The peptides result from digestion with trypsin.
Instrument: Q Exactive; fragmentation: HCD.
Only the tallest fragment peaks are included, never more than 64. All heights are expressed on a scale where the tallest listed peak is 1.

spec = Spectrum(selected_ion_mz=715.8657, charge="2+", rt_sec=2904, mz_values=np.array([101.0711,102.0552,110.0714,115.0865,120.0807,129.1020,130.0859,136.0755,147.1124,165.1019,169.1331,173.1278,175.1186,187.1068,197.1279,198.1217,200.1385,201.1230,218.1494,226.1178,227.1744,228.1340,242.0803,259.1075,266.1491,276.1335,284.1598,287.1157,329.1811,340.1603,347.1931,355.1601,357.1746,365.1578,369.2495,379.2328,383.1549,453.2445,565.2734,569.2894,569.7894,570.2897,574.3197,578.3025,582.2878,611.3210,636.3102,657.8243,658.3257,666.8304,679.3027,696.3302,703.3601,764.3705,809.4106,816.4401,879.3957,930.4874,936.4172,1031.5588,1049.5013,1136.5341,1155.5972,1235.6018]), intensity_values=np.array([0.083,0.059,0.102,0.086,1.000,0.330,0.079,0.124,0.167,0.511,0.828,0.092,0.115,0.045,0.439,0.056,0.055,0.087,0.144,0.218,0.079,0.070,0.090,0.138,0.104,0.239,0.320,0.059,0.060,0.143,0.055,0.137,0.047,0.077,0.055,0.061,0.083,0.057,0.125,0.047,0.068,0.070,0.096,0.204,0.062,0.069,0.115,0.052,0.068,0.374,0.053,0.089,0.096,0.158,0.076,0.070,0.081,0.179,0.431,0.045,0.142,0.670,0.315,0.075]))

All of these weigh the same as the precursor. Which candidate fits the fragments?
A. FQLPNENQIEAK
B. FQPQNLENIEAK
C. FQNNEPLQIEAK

Selected: B, FQPQNLENIEAK. Match counts for b and y ions: 6 for A, 10 for B and 6 for C.

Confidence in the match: almost certain, 99%
What each peak is: 147.1124: y1 | 218.1494: y2 | 347.1931: y3 | 574.3197: y5 | 703.3601: y6 | 816.4401: y7 | 930.4874: y8 | 1155.5972: y10 | 578.3025: y10²⁺ | 276.1335: b2 | 129.1020: y1-H2O | 130.0859: y1-NH3 | 200.1385: y2-H2O | 201.1230: y2-NH3 | 329.1811: y3-H2O | 569.7894: y10-NH3²⁺ | 259.1075: b2-NH3 | 340.1603: internal-PQN | 357.1746: internal-NLE | 453.2445: internal-PQNL | 582.2878: internal-PQNLE | 696.3302: internal-PQNLEN | 101.0711: imm Q | 102.0552: imm E | 120.0807: imm F | 570.2897: y10-NH3²⁺ 13C